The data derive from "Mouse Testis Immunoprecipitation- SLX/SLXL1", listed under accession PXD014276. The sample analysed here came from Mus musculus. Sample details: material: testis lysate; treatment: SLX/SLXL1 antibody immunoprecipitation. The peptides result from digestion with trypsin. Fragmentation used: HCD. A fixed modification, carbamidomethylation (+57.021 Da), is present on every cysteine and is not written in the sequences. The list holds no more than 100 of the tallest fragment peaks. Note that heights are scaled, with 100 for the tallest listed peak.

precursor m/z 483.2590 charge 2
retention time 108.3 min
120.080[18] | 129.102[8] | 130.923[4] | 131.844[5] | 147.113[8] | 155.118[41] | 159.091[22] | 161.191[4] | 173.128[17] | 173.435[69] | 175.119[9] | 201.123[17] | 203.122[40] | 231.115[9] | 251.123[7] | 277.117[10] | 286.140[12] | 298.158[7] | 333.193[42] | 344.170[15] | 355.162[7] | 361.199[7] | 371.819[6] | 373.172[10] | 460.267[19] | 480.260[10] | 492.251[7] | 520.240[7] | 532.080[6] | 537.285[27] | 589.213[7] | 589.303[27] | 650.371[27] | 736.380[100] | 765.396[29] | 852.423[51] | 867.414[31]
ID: LSDLGFWK (confident)
Modified residues: none; Formula: C47H68N10O12; Calculated mass: 964.5018 Da; Error: +1.7 ppm; Matched intensity: 40%; Bonds covered: 7 of 7; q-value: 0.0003; Taxon: Mus musculus; Measured neutral mass: 964.503 Da
Identified fragments:
147.113 y1 +K
333.193 y2 +W
480.260 y3 +F
537.285 y4 +G
650.371 y5 +L
765.396 y6 +D
852.423 y7 +S
201.123 b2 +LS
129.102 y1-H2O
173.128 a2
286.140 internal DLG
373.172 internal SDLG
120.080 imm. F
159.091 imm. W